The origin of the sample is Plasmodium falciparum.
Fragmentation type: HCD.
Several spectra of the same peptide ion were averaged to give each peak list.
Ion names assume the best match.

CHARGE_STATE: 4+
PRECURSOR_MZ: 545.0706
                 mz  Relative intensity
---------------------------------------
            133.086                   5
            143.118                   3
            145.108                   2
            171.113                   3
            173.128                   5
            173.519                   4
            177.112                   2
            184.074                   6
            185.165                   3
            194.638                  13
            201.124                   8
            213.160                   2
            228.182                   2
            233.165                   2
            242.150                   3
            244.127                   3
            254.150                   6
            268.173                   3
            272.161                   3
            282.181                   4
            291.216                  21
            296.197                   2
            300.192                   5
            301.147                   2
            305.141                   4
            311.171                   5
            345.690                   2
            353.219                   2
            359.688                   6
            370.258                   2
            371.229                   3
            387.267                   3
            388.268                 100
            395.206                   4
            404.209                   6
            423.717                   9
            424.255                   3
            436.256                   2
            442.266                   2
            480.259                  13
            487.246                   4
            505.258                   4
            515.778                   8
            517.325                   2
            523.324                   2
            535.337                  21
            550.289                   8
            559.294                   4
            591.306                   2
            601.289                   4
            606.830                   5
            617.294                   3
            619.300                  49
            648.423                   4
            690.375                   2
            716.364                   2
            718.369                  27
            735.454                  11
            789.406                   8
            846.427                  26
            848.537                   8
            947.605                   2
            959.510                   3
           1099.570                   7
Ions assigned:
ion	m/z
internal VA-CO	143.118
whole tag	145.108
internal VA	171.113
internal VT-CO	173.128
internal LV-CO	185.165
y2++	194.638
internal VT	201.124
internal LV	213.160
internal AGL	242.150
internal LAS-H2O	254.150
y3++	268.173
internal LAS	272.161
internal SLV-H2O	282.181
y1+	291.216
internal SLV	300.192
b1+	305.141
y2-H2O+	370.258
internal ASLV	371.229
y2+	388.268
b2+	404.209
b3-H2O+	487.246
b3+	505.258
y3-H2O+	517.325
y3+	535.337
a4+	591.306
b4-H2O+	601.289
b4+	619.300
y4+	648.423
a5+	690.375
b5+	718.369
y5+	735.454
b6+	789.406
b7+	846.427
y6+	848.537
y7+	947.605
b8+	959.510
b10-H2O+	1099.570
Call: (itraq4)-C(cam)VTNVAGLASLVISLFPK(itraq4)
Chance of being right: 99%
Mods: an iTRAQ 4-plex tag on the N-terminus, carbamidomethylation on C1 and an iTRAQ 4-plex tag on K18
Residues the ladder does not order: A9-L11